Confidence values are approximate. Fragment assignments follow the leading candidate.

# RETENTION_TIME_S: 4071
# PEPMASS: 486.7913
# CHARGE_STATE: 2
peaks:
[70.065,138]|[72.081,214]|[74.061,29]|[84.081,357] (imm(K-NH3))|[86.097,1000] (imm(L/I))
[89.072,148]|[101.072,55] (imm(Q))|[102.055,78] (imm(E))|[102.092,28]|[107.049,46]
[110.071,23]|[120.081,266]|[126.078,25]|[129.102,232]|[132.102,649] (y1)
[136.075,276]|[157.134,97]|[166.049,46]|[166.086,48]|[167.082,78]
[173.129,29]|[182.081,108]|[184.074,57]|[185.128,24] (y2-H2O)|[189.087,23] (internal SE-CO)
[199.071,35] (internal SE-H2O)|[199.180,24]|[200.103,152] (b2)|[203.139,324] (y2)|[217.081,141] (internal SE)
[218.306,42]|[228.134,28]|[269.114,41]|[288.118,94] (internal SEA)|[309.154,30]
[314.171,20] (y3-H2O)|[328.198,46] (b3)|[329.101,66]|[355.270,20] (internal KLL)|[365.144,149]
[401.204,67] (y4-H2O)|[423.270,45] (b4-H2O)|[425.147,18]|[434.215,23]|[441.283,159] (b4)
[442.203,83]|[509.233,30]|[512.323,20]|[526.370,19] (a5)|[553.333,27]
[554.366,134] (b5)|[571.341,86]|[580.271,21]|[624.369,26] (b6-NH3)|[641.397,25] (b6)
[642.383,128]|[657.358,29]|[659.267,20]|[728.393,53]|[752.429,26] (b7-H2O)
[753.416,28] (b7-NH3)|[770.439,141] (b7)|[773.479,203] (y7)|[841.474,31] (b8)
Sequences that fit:
* AQKLLSEAL (high)
Modified residues: none
Molecular formula: C43H77N11O14
Precursor mass error: +3.0 ppm
Matched intensity: 58%
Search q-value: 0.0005
Protein: Transcription elongation factor A N-terminal and central domain-containing protein 2 (TCEANC2, Q96MN5)
Species: Homo sapiens

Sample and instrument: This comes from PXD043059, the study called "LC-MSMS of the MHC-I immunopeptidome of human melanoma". Organism(s): Homo sapiens. Tissue or cell lysis in CHAPS buffer, MHC I immunoprecipitation with W6/32 antibody beads, acid elution, C18 stage-tip peptide isolation; nanoLC-MS/MS on Orbitrap (Q Exactive HF / HF-X), positive mode, data-dependent acquisition. Recorded for this sample: extract: MHC class I immunoprecipitated peptides. The spectra come from peptides that were not subjected to protease digestion.